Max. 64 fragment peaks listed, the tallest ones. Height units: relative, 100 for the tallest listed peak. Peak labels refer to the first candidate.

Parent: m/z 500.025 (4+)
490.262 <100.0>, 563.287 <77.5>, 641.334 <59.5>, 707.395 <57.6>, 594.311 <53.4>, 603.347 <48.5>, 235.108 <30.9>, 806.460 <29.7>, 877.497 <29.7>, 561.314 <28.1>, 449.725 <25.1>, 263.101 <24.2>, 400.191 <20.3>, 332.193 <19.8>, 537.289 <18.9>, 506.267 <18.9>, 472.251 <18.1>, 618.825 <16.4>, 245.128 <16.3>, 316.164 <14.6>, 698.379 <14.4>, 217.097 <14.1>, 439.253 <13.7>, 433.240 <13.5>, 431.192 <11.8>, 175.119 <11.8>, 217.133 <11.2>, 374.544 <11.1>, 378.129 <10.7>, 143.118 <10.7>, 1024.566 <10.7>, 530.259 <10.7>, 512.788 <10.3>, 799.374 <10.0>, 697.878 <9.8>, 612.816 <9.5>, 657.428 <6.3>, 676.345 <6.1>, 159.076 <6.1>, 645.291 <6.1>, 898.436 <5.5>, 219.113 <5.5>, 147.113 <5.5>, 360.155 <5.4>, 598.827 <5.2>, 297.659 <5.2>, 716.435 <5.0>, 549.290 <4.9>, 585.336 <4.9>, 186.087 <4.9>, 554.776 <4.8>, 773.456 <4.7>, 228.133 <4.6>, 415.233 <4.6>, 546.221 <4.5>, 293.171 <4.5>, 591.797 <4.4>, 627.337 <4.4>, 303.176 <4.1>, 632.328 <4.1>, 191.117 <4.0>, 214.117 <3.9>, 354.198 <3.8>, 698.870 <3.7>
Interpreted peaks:
| m/z | ion |
|---|---|
| 147.11 | y1 +K |
| 332.19 | y3 +GQ |
| 433.24 | y4 +T |
| 490.26 | y5 +G |
| 603.35 | y6 +L |
| 716.44 | y7 +L |
| 773.46 | y8 +G |
| 799.37 | b7 |
| 400.19 | b7²⁺ |
| 898.44 | b8 +V |
| 449.73 | b8²⁺ |
| 506.27 | b9²⁺ +L |
| 563.29 | b10²⁺ +N |
| 612.82 | b11²⁺ +V |
| 641.33 | b12²⁺ +G |
| 697.88 | b13²⁺ +L |
| 415.23 | y4-H2O |
| 472.25 | y5-H2O |
| 293.17 | y6-H2O²⁺ |
| 645.29 | b6-NH3 |
| 554.78 | b10-NH3²⁺ |
| 632.33 | b12-H2O²⁺ |
| 159.08 | internal-GT |
| 186.09 | internal-GQ |
| 214.12 | internal-NV |
| 228.13 | internal-LN |
| 698.38 | b13²⁺ 13C |
Call: KDVDGFHVLNVGLLGTGQK, probability 99%
Precursor neutral mass: 1996.071 Da
Probable co-eluting peptide: FDDPFAVLGPHQR [z=3] - y1 175.12, b2 263.10, y2 303.18, b3 378.13, y4 537.29, y5 594.31, y6 707.40, y7 806.46, y8 877.50, y9 1024.57

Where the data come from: Sample organism: Paracoccus denitrificans SD1. Recorded for this sample: material: cells. Proteolytic enzyme: trypsin. Peptides were fragmented with HCD and the spectra were recorded on Orbitrap Exploris 480.